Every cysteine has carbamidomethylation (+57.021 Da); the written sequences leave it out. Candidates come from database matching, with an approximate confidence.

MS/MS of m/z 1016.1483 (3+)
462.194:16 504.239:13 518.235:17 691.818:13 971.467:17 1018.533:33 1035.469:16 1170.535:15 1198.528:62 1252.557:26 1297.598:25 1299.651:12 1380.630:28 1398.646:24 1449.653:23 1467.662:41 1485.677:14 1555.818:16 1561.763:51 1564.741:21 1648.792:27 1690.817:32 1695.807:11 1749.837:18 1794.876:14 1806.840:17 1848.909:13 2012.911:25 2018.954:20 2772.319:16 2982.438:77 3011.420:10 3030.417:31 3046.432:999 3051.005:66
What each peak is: 1252.56: y_11, 1561.76: y_14, 1648.79: y_15, 1749.84: y_16, 1848.91: y_17, 2772.32: y_25, 1035.47: b_9, 518.24: b_9(2+), 1198.53: b_10, 1297.60: b_11, 1398.65: b_12, 1485.68: b_13, 1695.81: b_15, 1794.88: b_16, 971.47: b_9-64, 1380.63: b_12-18, 1467.66: b_13-18, 1170.54: a_10, 3046.43: p
Candidate peptides:
1. HHLM[+15.9949]DSQGLYVTSPLVSNFTM[+15.9949]HSDLGK, probability 90%
Elemental formula: C132H204N36O43S2 | Precursor error: -3.1 ppm | Intensity explained: 77% | Bonds covered: 8 of 26 | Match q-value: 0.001 | Source protein: Vacuolar protein sorting-associated protein 37A (Vps37a, Q8CHS8) | Taxon: Mus musculus | Order taken from the database: L3-L9, P14-L15, S17-K27

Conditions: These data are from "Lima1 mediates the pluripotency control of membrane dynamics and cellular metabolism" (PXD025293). In terms of species, the sample is from Mus musculus. Conditions of this sample: treatment: proximity-dependent biotinylation of Lima1 interactors; extract: anti-biotin antibody enrichment of biotinylated peptides. Enzyme used for proteolysis: trypsin. Analysis was carried out on timsTOF Pro. Charge deconvolution was applied to those fragments whose charge was readable.